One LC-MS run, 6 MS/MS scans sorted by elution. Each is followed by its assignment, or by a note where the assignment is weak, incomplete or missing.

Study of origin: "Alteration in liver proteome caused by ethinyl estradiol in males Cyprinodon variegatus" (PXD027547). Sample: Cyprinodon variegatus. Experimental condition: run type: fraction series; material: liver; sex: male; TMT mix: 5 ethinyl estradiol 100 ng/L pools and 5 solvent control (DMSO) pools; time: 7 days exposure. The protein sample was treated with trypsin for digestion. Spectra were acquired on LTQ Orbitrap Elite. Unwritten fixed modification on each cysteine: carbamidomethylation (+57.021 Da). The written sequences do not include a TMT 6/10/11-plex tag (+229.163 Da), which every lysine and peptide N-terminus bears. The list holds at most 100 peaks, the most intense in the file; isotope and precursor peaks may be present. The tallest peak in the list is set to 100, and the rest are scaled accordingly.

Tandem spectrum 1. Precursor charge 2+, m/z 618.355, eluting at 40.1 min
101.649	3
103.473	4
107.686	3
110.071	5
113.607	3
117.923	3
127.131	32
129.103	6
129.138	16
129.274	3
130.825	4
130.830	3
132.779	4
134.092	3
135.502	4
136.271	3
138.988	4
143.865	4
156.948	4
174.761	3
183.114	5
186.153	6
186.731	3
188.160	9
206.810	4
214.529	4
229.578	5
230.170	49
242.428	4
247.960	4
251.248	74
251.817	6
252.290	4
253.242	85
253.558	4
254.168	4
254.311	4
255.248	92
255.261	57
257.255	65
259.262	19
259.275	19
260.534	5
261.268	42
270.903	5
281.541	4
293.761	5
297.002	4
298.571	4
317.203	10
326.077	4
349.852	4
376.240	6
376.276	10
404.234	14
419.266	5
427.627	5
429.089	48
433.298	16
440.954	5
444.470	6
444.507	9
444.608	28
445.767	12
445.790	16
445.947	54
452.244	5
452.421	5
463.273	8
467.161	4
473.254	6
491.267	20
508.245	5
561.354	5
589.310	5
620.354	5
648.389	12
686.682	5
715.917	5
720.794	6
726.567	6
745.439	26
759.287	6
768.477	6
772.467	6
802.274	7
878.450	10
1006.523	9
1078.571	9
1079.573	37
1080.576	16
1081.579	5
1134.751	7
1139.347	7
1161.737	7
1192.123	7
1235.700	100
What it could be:
- SSSPNTGK, probability 0.80
Matched peaks: 127.13 reporter ion; 129.14 reporter ion; 230.17 intact tag; 317.20 b1; 376.24 a2; 376.28 y1; 404.23 b2; 433.30 y2; 463.27 a3; 473.25 b3-H2O; 491.27 b3; 648.39 y4; 745.44 y5; 1235.70 parent

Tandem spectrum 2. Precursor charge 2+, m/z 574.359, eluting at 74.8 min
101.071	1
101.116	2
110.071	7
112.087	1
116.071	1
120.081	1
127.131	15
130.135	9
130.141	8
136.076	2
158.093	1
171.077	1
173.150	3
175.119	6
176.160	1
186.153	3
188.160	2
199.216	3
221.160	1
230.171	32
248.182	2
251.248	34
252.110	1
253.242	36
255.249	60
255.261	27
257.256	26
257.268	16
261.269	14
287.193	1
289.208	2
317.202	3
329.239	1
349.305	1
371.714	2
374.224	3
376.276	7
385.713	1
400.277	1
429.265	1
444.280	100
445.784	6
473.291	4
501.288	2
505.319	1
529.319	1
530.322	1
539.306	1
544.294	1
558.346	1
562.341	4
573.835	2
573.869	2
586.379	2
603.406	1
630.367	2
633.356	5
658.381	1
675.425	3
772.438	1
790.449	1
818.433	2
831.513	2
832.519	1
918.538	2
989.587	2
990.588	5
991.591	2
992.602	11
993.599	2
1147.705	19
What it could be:
- SGVLGEK, probability 0.80
Matched peaks: 127.13 reporter ion; 130.14 reporter ion; 130.14 reporter ion; 230.17 intact tag; 289.21 a1; 317.20 b1; 374.22 b2; 376.28 y1; 473.29 b3; 505.32 y2; 562.34 y3; 586.38 b4; 675.43 y4; 772.44 b6; 831.51 y6; 832.52 y6 isotope; 1147.71 parent

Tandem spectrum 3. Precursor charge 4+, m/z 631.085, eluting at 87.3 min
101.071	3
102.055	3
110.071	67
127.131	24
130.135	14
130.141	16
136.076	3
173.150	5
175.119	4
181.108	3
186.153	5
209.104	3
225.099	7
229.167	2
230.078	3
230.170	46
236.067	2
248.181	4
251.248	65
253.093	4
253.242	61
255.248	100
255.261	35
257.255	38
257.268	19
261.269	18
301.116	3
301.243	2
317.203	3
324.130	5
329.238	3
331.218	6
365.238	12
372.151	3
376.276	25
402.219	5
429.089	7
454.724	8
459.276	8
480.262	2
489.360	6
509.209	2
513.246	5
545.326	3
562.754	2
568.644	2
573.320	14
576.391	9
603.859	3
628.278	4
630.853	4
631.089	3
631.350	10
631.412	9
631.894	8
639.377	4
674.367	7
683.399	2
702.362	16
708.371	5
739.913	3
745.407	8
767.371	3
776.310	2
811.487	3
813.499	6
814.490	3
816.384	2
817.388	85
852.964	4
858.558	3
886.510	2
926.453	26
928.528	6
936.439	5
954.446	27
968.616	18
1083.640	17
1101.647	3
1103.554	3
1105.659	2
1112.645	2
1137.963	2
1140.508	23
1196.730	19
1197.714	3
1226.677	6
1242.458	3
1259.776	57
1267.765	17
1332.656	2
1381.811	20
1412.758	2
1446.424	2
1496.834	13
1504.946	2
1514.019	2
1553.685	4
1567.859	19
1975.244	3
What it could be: not identified

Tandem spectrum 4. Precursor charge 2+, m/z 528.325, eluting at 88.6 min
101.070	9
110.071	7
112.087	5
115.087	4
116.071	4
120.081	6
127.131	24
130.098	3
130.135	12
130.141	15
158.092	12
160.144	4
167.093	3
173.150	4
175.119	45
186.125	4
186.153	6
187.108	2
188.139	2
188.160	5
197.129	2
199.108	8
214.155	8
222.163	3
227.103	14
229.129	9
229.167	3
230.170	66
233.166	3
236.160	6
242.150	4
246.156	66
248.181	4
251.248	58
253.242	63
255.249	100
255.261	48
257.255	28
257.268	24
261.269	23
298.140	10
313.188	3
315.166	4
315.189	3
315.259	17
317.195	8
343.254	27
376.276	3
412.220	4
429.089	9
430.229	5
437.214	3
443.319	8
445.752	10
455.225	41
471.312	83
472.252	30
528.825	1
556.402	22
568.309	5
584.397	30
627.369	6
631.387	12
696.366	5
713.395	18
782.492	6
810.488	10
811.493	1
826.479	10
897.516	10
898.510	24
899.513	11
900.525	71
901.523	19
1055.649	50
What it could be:
- IQIPEAR, probability 0.50
Matched peaks: 101.07 immonium Q; 112.09 immonium R-NH3; 127.13 reporter ion; 130.14 reporter ion; 130.14 reporter ion; 158.09 y1-NH3; 175.12 y1; 229.13 y2-NH3; 230.17 intact tag; 246.16 y2; 298.14 internal PEA; 315.26 a1; 343.25 b1; 443.32 a2; 455.23 y4-NH3; 471.31 b2; 472.25 y4; 556.40 a3; 568.31 y5-NH3; 584.40 b3; 696.37 y6-NH3; 713.40 y6; 782.49 a5; 810.49 b5; 811.49 b5 isotope

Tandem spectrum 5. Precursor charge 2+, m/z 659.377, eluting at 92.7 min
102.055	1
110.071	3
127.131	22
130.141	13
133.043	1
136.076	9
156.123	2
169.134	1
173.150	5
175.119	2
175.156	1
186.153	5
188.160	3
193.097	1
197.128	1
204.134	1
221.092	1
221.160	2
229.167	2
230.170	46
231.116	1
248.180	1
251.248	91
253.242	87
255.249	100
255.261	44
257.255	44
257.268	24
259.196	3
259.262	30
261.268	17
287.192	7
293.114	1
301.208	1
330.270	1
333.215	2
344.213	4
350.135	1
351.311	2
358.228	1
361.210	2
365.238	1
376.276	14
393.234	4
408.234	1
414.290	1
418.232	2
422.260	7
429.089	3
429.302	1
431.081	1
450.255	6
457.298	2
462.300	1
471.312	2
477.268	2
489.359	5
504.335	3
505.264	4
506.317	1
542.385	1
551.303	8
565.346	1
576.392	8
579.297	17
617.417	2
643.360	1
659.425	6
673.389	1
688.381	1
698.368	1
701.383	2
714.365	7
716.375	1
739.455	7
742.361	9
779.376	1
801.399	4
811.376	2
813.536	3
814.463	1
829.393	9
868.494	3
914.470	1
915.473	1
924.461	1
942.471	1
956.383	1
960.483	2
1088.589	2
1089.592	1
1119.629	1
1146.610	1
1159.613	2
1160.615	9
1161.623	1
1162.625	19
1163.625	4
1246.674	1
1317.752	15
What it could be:
- GYEYSLK, probability 0.90
Matched peaks: 102.06 immonium E; 127.13 reporter ion; 130.14 reporter ion; 136.08 immonium Y; 230.17 intact tag; 259.20 a1; 287.19 b1; 376.28 y1; 422.26 a2; 450.26 b2; 489.36 y2; 551.30 a3; 576.39 y3; 579.30 b3; 714.37 a4; 739.46 y4; 742.36 b4; 801.40 a5; 811.38 b5-H2O; 829.39 b5; 868.49 y5; 924.46 b6-H2O; 942.47 b6; 1317.75 parent

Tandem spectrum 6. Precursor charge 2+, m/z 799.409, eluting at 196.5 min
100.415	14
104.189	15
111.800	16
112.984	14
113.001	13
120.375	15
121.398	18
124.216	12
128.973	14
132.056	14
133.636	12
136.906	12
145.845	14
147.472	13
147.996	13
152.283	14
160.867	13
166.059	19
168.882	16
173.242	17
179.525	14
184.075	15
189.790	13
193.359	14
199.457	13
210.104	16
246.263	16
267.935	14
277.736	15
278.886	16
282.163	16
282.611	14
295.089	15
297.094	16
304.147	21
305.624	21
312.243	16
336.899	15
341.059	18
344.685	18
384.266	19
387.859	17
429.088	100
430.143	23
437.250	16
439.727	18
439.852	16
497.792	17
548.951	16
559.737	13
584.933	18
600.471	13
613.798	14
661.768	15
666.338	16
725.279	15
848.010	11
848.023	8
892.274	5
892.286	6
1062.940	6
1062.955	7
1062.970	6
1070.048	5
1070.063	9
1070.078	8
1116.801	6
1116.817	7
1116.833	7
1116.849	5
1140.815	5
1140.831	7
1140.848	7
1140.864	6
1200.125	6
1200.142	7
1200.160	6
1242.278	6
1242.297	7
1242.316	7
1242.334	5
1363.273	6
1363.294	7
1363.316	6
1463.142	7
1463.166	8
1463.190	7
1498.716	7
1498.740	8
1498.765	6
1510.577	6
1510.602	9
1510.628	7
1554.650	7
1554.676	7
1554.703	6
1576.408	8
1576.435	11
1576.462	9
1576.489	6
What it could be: unknown